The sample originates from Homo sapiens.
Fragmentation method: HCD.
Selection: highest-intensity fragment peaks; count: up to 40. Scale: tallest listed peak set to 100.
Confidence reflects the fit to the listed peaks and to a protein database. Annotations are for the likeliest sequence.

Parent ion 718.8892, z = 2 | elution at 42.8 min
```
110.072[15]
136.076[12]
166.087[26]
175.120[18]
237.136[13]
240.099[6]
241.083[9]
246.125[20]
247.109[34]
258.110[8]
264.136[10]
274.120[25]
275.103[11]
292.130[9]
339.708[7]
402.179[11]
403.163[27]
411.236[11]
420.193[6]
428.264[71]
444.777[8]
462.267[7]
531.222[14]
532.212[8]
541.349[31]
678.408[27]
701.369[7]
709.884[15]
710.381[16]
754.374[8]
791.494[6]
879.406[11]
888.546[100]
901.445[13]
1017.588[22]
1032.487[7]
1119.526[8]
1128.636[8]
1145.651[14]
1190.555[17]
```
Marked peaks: {"888.546": "y8", "428.264": "y4", "541.349": "y5", "678.408": "y6", "403.163": "b3-NH3", "274.120": "b2-H2O", "1017.588": "y9", "175.120": "y1", "710.381": "parent-NH3(2+)", "709.884": "parent-H2O(2+)", "110.072": "immonium H", "1145.651": "y10", "531.222": "b4-H2O", "136.076": "immonium Y", "879.406": "b7-NH3", "275.103": "b2-NH3", "411.236": "y4-NH3", "402.179": "b3-H2O", "264.136": "a2", "292.130": "b2", "444.777": "y8(2+)", "258.110": "QE internal", "532.212": "b4-NH3", "339.708": "y6(2+)", "420.193": "b3", "791.494": "y7", "240.099": "QE-H2O internal"}
Peptide candidates:
  QYQEPLHLPGVR	very high, 99%
Precursor mass error: +4.6 ppm
Bond coverage: 8 of 11
Protein's organism: Homo sapiens
Observed mass: 1435.764 Da